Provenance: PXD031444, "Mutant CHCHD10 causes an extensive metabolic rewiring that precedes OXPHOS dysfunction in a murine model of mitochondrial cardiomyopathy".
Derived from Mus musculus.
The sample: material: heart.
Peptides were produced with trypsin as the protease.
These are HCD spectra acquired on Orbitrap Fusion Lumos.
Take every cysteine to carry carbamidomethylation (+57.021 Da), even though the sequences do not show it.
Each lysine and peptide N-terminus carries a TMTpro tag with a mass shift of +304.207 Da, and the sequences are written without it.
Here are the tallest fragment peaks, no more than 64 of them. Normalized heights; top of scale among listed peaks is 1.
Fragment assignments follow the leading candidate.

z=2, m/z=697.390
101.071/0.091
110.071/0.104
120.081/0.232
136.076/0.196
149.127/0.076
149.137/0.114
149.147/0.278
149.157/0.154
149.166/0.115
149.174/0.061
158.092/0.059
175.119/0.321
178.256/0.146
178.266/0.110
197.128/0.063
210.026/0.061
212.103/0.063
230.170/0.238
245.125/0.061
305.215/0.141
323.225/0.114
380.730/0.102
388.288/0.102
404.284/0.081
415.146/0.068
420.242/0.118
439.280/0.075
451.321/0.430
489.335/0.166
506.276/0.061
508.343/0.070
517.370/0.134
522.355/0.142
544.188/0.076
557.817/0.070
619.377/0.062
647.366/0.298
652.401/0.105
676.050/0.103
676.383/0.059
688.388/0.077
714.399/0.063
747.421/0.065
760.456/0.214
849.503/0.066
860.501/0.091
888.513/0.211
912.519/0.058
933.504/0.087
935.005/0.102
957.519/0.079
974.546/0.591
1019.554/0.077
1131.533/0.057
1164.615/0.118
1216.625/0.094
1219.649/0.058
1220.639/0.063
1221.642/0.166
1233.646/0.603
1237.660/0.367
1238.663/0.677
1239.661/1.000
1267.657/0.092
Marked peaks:
101.071	immonium Q
158.092	y1-NH3
175.119	y1
245.125	y2-NH3
305.215	cleaved tag
420.242	b1
506.276	y4
619.377	a3
647.366	b3
688.388	precursor-H2O(2+)
747.421	y6
760.456	b4
860.501	y7
888.513	b5
957.519	y8-NH3
974.546	y8
1019.554	b6
Interpretation: DNLIQMLSR
Reliability: 90%
Molecular formula: C53[13C]7H105N15[15N]2O18S
Theoretical neutral mass: 1392.7720 Da
Matched intensity: 26%
Backbone bonds with an ion: 7 of 8
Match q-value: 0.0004
From protein: NLR family member X1 (Nlrx1, Q3TL44)
Location: 348-356
Neutral mass: 1392.765 Da